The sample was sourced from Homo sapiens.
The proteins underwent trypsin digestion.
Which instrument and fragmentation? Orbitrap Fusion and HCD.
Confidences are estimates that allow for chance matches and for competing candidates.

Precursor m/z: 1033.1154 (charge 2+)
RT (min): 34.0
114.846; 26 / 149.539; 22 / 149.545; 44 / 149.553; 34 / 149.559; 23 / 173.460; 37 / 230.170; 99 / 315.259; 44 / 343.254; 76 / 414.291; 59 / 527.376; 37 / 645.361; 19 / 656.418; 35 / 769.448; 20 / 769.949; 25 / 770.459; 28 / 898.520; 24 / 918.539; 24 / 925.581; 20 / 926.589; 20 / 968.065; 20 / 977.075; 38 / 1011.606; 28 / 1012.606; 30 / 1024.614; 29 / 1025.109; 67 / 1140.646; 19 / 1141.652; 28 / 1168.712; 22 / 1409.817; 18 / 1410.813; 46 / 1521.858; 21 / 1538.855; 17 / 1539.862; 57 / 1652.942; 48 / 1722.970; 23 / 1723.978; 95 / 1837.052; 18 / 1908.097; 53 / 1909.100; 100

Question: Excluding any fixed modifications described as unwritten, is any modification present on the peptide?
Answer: Yes, this peptide carries a TMT 6/10/11-plex tag on the N-terminus.

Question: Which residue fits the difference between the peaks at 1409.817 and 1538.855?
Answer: A residue mass of 129.043, that of glutamate (E), matches the observed gap of 129.038.

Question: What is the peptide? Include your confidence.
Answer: [TMT6plex]-IALENQLEQLRPVTVL
Probability correct: 0.99

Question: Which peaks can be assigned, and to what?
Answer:
ion	m/z
y8	925.581
y12	1409.817
y13 +E	1538.855
y15 +AL	1722.970
b1 +[TMT6plex]-I	343.254
b2 +A	414.291
b3 +L	527.376
b4 +E	656.418
b5 +N	770.459
b6 +Q	898.520
b7 +L	1011.606
b8 +E	1140.646
b11^2+ +QLR	769.448
a1	315.259
whole tag	230.170
b11^2+ M+1	769.949
y8 M+1	926.589
b7 M+1	1012.606

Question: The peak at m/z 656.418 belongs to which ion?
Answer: The peak at m/z 656.418 is b4: the first 4 residues (IALE), charge 1+.

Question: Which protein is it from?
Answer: RalBP1-associated Eps domain-containing protein 2 (REPS2, Q8NFH8), residues 645 to 660.

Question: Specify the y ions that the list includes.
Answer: y8, y12, y13 and y15.

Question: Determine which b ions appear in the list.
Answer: b1, b2, b3, b4, b5, b6, b7, b8 and b11.